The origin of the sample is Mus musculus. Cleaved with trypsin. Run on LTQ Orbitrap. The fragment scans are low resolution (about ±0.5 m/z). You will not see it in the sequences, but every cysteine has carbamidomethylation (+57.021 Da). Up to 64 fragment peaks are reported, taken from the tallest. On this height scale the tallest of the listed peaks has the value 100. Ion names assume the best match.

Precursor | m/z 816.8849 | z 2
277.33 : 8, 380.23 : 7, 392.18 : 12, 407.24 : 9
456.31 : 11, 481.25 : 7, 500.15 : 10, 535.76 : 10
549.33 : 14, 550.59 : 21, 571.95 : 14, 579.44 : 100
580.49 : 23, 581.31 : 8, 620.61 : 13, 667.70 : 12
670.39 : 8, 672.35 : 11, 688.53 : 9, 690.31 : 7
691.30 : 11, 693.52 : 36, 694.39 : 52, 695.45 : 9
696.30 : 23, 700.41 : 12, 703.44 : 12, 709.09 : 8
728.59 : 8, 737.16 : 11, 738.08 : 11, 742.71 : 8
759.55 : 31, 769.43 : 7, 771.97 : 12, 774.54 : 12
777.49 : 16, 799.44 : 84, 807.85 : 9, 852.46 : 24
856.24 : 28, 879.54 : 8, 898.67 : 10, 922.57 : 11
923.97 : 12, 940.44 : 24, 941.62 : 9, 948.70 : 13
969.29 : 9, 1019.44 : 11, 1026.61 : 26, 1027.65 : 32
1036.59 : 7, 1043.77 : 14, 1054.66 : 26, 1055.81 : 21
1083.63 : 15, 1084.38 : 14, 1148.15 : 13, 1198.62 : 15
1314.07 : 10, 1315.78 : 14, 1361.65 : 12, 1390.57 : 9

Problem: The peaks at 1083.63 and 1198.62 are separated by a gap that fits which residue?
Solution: It works out to 114.99, which fits aspartate (D) (residue mass 115.03).

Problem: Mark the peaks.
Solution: 407.24 = a4+, 550.59 = b5+, 579.44 = y5+, 580.49 = y5+ isotope, 693.52 = y6+, 738.08 = y13++, 759.55 = b8-H2O+, 777.49 = b8+, 807.85 = parent-H2O++, 922.57 = b9-H2O+, 940.44 = b9+, 941.62 = b9+ isotope, 1026.61 = y9+, 1036.59 = b10-H2O+, 1054.66 = b10+, 1055.81 = b10+ isotope, 1083.63 = y10+, 1198.62 = y11+, 1361.65 = y12+

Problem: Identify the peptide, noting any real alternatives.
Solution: ASLYDGGLYNPYGSR, 0.99

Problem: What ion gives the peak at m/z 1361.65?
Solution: The peak at m/z 1361.65 is the ion y12+, which here means the last 12 residues (YDGGLYNPYGSR), charge 1+.

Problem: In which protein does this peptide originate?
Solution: Leucine-rich repeat flightless-interacting protein 2 (Lrrfip2, A0A668KLE1), residues 205 to 219.

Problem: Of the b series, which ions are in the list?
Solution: b5, b8, b9 and b10.